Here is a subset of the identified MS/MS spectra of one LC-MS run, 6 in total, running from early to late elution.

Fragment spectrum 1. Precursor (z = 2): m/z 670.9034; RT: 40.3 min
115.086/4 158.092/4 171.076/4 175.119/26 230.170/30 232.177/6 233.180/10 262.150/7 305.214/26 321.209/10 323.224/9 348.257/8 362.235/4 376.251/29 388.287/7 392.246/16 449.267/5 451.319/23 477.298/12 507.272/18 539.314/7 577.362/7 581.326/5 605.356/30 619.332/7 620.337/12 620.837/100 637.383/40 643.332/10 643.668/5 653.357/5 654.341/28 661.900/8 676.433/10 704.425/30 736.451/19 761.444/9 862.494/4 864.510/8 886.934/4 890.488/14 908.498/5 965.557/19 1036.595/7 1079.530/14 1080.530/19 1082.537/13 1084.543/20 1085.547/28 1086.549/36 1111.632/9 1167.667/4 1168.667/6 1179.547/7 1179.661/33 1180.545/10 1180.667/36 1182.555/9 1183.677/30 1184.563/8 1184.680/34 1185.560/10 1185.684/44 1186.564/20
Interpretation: (+304.21)-ATQVGEK(+304.21)
ID confidence: firm
Alternative assignments: n/a
Peak annotations: 637.383 y3; 605.356 b3; 704.425 b4; 376.251 b1; 305.214 cleaved tag; 451.319 y1; 965.557 y6; 736.451 y4; 890.488 b6; 477.298 b2; 676.433 a4; 761.444 b5; 661.900 precursor-H2O++; 864.510 y5; 348.257 a1; 577.362 a3; 862.494 a6

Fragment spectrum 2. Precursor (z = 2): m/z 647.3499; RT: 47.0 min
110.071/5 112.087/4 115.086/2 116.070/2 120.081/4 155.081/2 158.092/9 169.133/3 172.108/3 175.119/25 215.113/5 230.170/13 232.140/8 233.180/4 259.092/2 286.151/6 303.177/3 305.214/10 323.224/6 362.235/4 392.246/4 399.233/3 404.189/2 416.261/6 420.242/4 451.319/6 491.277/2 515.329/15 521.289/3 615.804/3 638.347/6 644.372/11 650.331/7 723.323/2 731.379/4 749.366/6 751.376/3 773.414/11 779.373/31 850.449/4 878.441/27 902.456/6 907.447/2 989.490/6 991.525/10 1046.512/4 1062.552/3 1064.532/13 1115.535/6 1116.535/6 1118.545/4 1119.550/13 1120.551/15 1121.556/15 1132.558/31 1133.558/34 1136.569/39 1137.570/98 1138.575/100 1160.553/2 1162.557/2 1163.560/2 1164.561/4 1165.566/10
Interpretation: (+304.21)-SEEEVLAGR
ID confidence: firm
Alternative assignments: n/a
Peak annotations: 779.373 b4; 878.441 b5; 175.119 y1; 515.329 y5; 773.414 y7; 644.372 y6; 991.525 b6; 305.214 cleaved tag; 158.092 y1-NH3; 232.140 y2; 650.331 b3; 416.261 y4; 286.151 y3-NH3; 638.347 precursor-H2O++; 902.456 y8; 215.113 y2-NH3; 112.087 R-NH3 immonium; 392.246 b1; 850.449 a5; 521.289 b2; 303.177 y3; 399.233 y4-NH3; 751.376 a4; 1062.552 b7

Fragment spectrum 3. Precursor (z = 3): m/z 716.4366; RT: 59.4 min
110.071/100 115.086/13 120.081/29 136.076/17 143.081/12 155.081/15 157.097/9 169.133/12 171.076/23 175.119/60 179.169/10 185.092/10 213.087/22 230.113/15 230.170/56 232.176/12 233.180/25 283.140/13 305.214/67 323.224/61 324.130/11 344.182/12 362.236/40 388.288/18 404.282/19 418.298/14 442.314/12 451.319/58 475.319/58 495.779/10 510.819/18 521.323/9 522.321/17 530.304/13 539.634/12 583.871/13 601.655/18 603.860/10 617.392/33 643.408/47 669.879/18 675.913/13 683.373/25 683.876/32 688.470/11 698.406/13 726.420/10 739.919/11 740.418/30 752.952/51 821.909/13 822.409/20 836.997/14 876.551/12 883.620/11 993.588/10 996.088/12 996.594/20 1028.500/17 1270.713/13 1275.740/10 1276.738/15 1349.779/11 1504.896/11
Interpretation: (+304.21)-GLPAPGPSPADK(+304.21)K(+304.21)
ID confidence: firm
Alternative assignments: n/a
Peak annotations: 305.214 cleaved tag; 475.319 b2; 451.319 y1; 752.952 y9++; 643.408 b4; 362.236 b1; 836.997 y11++; 583.871 y5++; 675.913 y7++; 442.314 y2++; 1504.896 y9; 883.620 y2

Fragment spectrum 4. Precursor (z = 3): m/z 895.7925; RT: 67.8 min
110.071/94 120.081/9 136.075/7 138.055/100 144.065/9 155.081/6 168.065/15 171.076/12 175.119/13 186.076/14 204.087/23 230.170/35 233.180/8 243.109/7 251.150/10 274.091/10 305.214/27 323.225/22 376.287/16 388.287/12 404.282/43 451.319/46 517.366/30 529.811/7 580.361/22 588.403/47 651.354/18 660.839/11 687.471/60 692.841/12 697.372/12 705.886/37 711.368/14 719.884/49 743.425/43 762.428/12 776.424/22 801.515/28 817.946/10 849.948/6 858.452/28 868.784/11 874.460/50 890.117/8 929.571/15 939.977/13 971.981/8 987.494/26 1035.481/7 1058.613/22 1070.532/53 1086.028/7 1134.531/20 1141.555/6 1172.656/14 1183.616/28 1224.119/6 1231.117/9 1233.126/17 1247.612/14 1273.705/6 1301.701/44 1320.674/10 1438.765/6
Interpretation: (+304.21)-VLAVNQENEHLM(+15.99)EDYEK(+304.21)
ID confidence: firm
Alternative assignments: n/a
Peak annotations: 110.071 H immonium; 687.471 b4; 1070.532 y6-CH4SO; 874.460 precursor-CH4SO+++; 719.884 b10++; 588.403 b3; 451.319 y1; 1301.701 b9; 404.282 b1; 743.425 y3; 517.366 b2; 1183.616 y7-CH4SO; 801.515 b5; 858.452 y4; 305.214 cleaved tag; 987.494 y5; 776.424 b11++; 580.361 y2; 1058.613 b7; 1134.531 y6; 376.287 a1; 929.571 b6; 711.368 b10-NH3++; 1247.612 y7; 1172.656 b8; 692.841 y8++; 660.839 y8-CH4SO++; 251.150 HL internal; 1320.674 y8-CH4SO; 890.117 precursor-NH3+++; 971.981 b14++; 243.109 NQ internal; 136.075 Y immonium; 849.948 b12++; 1141.555 y16++; 1273.705 a9; 1438.765 b10

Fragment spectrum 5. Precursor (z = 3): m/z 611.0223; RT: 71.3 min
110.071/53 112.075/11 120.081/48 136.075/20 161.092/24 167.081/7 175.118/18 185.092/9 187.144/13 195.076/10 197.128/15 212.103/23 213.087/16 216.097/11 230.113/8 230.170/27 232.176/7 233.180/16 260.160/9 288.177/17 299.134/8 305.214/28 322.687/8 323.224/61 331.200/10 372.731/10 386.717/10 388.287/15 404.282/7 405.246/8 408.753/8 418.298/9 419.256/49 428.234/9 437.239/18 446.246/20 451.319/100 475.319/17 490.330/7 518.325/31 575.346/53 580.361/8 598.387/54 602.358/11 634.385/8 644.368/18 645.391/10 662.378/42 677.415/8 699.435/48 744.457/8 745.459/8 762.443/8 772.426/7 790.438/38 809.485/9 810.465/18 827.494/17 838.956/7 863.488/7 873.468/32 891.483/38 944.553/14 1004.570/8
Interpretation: (+304.21)-NVGSQTLQTFK(+304.21)
ID confidence: firm
Alternative assignments: n/a
Peak annotations: 451.319 y1; 598.387 y2; 575.346 b3; 419.256 b1; 120.081 F immonium; 699.435 y3; 662.378 b4; 790.438 b5; 891.483 b6; 873.468 b6-H2O; 518.325 b2; 305.214 cleaved tag; 212.103 QT-H2O internal; 644.368 b4-H2O; 810.465 y4-NH3; 827.494 y4; 216.097 SQ internal; 809.485 y4-H2O; 634.385 a4; 405.246 y4-H2O++; 762.443 a5; 1004.570 b7; 230.113 QT internal; 490.330 a2; 772.426 b5-H2O; 863.488 a6

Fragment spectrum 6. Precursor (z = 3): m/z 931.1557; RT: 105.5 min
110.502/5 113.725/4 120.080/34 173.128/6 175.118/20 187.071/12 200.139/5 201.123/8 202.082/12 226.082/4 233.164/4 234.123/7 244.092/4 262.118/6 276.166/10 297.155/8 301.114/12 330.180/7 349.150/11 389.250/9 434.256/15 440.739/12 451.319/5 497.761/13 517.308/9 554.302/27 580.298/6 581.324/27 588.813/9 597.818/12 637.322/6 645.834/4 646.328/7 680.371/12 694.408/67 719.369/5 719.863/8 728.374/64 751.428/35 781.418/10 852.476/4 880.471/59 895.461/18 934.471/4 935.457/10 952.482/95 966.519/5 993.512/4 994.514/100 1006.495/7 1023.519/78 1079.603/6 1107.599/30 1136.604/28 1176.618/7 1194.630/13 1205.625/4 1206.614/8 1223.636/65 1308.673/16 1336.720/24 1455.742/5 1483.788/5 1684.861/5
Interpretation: (+304.21)-EFLGENISNFLSLAGNTYQLTR
ID confidence: firm
Alternative assignments: n/a
Peak annotations: 994.514 b6; 952.482 y8; 1023.519 y9; 694.408 b3; 1223.636 y11; 880.471 b5; 751.428 b4; 120.080 F immonium; 1107.599 b7; 1136.604 y10; 581.324 b2; 1336.720 y12; 175.118 y1; 895.461 y7; 1308.673 b9; 434.256 b1; 1194.630 b8; 187.071 GE internal; 202.082 SN internal; 301.114 GEN internal; 680.371 y5; 349.150 SNF internal; 276.166 y2; 781.418 y6; 935.457 y8-NH3; 517.308 y4; 389.250 y3; 201.123 IS internal; 1206.614 y11-NH3; 1176.618 b8-H2O; 1006.495 y9-NH3; 234.123 NF-CO internal; 173.128 IS-CO internal; 262.118 NF internal; 1079.603 a7; 966.519 a6; 1483.788 y13; 1455.742 b10; 1684.861 y15; 852.476 a5; 1205.625 y11-H2O; 244.092 EN internal; 226.082 EN-H2O internal; 934.471 y8-H2O

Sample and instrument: The sample material stems from Homo sapiens. The protease used was trypsin. Recorded with HCD fragmentation (instrument: Orbitrap Exploris 480).